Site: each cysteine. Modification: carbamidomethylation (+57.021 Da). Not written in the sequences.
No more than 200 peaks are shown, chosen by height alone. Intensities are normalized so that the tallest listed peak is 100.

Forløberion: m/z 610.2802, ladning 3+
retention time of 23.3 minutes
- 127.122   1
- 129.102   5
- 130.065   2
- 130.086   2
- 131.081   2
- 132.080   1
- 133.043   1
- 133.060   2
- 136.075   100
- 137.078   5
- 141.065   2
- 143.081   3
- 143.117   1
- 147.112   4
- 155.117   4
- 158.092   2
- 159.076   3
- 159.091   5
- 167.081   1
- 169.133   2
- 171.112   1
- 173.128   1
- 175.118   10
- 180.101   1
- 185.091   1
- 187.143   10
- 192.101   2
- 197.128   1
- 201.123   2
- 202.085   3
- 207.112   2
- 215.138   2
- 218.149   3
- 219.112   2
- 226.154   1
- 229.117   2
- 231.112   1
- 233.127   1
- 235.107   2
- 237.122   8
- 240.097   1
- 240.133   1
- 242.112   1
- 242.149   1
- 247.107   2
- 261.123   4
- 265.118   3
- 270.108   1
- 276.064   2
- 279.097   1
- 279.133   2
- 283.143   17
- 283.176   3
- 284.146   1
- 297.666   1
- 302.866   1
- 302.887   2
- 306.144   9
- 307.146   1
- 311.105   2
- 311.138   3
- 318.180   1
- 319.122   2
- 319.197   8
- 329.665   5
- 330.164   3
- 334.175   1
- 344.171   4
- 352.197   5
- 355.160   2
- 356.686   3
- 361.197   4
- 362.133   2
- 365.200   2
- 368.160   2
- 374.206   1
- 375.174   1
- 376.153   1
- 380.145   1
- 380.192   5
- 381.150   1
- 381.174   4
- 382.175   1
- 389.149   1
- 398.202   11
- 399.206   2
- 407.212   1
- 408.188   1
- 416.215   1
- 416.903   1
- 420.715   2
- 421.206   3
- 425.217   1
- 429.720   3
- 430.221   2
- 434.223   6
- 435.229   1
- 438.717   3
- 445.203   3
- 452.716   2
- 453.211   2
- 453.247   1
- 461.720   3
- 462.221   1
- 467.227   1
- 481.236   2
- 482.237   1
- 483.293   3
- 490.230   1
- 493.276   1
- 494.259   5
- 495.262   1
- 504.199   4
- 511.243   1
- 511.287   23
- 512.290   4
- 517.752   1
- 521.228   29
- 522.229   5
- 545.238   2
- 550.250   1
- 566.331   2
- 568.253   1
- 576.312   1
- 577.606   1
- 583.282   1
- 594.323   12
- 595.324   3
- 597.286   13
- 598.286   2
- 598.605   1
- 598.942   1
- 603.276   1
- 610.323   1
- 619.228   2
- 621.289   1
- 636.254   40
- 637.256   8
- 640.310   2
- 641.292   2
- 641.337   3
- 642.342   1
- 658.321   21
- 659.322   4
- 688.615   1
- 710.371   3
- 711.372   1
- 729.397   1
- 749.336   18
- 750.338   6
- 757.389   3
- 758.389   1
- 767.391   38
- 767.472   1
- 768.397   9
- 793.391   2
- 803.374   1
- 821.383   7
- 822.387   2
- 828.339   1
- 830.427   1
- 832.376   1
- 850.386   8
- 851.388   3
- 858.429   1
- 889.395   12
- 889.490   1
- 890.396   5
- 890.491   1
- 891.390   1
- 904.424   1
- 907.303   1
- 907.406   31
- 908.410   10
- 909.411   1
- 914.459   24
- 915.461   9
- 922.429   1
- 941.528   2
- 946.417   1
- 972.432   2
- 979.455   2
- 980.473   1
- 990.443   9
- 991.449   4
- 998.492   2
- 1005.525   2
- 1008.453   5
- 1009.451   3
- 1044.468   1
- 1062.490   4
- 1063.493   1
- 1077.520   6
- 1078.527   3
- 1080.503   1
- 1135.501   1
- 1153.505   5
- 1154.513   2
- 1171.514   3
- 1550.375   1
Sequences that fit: {"[Acetyl]-KGADIMYTGTLDCWR": "90%", "K[Acetyl]GADIMYTGTLDCWR": "10%"}
Positional isomers that this scan does not fully resolve.
Modified residues: acetylation on the N-terminus | Molecular formula: C79H121N21O25S2 | Calculated mass: 1827.8284 Da | Error: -5.3 ppm | Intensity explained: 54% | Cleavages seen: 10 of 14 | Protein's organism: Mus musculus | Observed mass: 1827.819 Da | Stretches of unproven order: G2-M6
Assignments (first sequence): 136.075 (imm(Y)), 636.254 (y(4)), 907.406 (y(7)), 521.228 (y(3)), 658.321 (b(6)), 749.336 (y(5)), 889.395 (y(7)-H2O), 175.118 (y(1)), 187.143 (internal TL-CO), 908.410 (y(7) iso1), 990.443 (y(8)-H2O), 850.386 (y(6)), 637.256 (y(4) iso1), 237.122 (internal YT-CO), 821.383 (b(7)), 750.338 (y(5) iso1), 329.665 (b(6)²⁺), 890.396 (y(7)-H2O iso1), 159.091 (imm(W)), 137.078 (imm(Y) iso1), 1008.453 (y(8)), 1153.505 (y(9)-H2O), 522.229 (y(3) iso1), 659.322 (b(6) iso1), 361.197 (y(2)), 991.449 (y(8)-H2O iso1), 1062.490 (b(10)-H2O), 344.171 (y(2)-NH3), 504.199 (y(3)-NH3), 265.118 (internal YT), 1009.451 (y(8) iso1), 1171.514 (y(9)), 851.388 (y(6) iso1), 445.203 (y(7)-H2O²⁺), 330.164 (internal TLD), 159.076 (internal TG), 461.720 (b(8)²⁺), 247.107 (internal YT-H2O), 276.064 (internal DC), 201.123 (internal DI-CO), 793.391 (a(7)), 640.310 (b(6)-H2O), 1154.513 (y(9)-H2O iso1), 641.292 (b(6)-NH3), 215.138 (internal TL), 822.387 (b(7) iso1), 131.081 (internal TG-CO), 158.092 (y(1)-NH3), 979.455 (b(9)), 619.228 (y(4)-NH3), 141.065 (internal TG-H2O), 453.211 (b(8)-NH3²⁺), 452.716 (b(8)-H2O²⁺), 229.117 (internal DI), 922.429 (b(8)), 1080.503 (b(10)), 375.174 (y(5)²⁺), 143.117 (a(1)), 462.221 (b(8)²⁺ iso1), 133.043 (imm(C(cam))), 1063.493 (b(10)-H2O iso1), 832.376 (y(6)-H2O), 904.424 (b(8)-H2O), 197.128 (internal TL-H2O), 389.149 (internal LDC), 909.411 (y(7) iso2), 490.230 (b(9)²⁺), 171.112 (b(1)), 803.374 (b(7)-H2O)
Apparently also in the isolation window: AAYFGIYDTAK/2 at m/z 610.30, with 143.081 (b(2)), 147.112 (y(1)), 218.149 (y(2)), 306.144 (b(3)), 319.197 (y(3)), 434.223 (y(4)), 597.286 (y(5)), 710.371 (y(6)), 767.391 (y(7)), 914.459 (y(8)), 1077.520 (y(9))

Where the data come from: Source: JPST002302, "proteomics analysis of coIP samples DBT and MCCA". Origin (species): Mus musculus. Sample details: genotype: wild type; treatment: anti-MCCA antibody pull-down. The digest was prepared with trypsin. Peptides were fragmented with HCD and the spectra were recorded on Q Exactive.